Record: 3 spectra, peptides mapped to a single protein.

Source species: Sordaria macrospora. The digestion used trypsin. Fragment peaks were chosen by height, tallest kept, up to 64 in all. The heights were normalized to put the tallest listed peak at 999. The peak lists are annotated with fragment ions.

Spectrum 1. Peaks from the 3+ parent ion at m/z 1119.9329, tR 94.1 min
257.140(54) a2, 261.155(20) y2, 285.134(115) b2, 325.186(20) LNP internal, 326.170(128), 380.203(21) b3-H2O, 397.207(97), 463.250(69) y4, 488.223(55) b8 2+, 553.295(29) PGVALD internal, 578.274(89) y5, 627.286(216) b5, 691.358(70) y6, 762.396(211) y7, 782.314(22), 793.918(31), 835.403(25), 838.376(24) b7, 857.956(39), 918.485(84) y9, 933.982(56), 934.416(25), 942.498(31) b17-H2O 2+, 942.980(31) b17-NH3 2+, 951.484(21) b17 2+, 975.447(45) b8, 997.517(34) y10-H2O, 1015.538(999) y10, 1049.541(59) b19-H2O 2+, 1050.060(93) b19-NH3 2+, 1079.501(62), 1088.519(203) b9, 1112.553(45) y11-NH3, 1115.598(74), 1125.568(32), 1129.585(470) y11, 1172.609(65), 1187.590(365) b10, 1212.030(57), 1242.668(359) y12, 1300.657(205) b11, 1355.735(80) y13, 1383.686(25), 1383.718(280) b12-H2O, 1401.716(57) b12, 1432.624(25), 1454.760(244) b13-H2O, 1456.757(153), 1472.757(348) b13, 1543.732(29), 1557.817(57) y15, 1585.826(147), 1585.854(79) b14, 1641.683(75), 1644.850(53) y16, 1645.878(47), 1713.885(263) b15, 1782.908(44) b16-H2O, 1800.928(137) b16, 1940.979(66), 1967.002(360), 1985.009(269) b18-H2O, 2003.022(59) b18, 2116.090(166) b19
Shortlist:
  HFINDPNHLVLTALQSTTLLNPGVALDTTNK (confidence 0.99)

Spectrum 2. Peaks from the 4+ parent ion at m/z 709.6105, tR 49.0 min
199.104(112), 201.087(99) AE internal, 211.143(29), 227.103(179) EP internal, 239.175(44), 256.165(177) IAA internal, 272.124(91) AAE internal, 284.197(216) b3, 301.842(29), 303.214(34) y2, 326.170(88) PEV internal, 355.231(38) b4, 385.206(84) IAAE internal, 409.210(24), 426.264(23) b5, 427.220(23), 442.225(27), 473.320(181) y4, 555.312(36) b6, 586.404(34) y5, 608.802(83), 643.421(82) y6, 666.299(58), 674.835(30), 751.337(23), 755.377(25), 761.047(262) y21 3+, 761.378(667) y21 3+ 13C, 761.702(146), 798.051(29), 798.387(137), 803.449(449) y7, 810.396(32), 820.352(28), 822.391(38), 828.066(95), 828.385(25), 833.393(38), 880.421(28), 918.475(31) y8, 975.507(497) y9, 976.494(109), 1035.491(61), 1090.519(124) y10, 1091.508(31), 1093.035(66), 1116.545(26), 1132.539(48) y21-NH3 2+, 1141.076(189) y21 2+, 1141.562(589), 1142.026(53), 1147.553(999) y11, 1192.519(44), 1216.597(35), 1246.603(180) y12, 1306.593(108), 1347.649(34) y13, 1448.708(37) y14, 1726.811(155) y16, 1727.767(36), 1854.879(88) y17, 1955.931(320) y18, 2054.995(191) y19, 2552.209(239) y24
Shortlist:
  AVIAAEPEVTKYDTTVGDGDC(cam)GIGLKR (confidence 0.99)

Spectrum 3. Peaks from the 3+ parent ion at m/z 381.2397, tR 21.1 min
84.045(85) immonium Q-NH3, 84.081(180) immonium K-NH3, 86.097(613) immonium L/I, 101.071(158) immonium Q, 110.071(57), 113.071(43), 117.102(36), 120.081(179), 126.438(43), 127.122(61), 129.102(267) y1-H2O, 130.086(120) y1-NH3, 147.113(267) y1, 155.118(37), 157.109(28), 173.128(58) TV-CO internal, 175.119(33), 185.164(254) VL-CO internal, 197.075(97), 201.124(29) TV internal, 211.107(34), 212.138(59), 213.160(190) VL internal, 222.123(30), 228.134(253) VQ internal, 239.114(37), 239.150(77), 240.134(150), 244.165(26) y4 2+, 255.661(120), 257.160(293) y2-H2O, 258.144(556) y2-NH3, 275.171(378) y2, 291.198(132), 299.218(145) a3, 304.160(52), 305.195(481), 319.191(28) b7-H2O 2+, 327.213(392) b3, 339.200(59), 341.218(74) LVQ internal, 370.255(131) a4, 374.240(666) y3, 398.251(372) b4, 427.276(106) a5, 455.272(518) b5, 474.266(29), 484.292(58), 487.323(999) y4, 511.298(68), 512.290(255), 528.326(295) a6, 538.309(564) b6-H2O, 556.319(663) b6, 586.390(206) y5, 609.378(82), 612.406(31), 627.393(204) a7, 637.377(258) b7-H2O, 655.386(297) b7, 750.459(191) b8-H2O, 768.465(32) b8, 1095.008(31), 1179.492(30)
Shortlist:
  RGIAGTVLVQK (confidence 0.99)

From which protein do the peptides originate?
Dihydroxyacetone kinase (SMACR_02626, A0A8S9A4M4).

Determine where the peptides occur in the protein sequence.
HFINDPNHLVLTALQSTTLLNPGVALDTTNK (5-35), RGIAGTVLVQK (175-185), AVIAAEPEVTKYDTTVGDGDCGIGLKR (426-452).

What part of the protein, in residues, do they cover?
69 of 650 residues, which is 11%.